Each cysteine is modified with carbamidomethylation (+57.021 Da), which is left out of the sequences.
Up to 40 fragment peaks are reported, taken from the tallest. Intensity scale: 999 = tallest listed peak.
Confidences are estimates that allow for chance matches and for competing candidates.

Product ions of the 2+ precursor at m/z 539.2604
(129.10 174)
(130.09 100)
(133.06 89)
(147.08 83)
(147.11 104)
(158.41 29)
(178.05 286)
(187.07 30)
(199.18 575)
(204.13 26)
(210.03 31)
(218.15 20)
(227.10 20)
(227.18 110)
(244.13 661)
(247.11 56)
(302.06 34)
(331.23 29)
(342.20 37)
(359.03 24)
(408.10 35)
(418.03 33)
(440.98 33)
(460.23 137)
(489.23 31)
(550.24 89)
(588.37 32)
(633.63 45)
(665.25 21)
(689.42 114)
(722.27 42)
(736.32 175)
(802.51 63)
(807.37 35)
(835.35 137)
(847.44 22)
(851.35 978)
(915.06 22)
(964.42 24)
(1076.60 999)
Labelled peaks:
  851.35 y6+
  199.18 a2+
  736.32 y5+
  227.18 b2+
  550.24 y4+
  342.20 b3+
  964.42 y7+
Candidates, best first:
1. LIDWCQSR (prob. 99%)
Modifications: only the fixed ones
Theoretical neutral mass: 1076.5073 Da
Bond coverage: 4 of 7
Taxon: Escherichia coli

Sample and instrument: Derived from Escherichia coli. The proteins had been digested by trypsin. MS/MS acquired on Q Exactive Plus. The software merged each recognised isotope cluster into one peak at charge 1.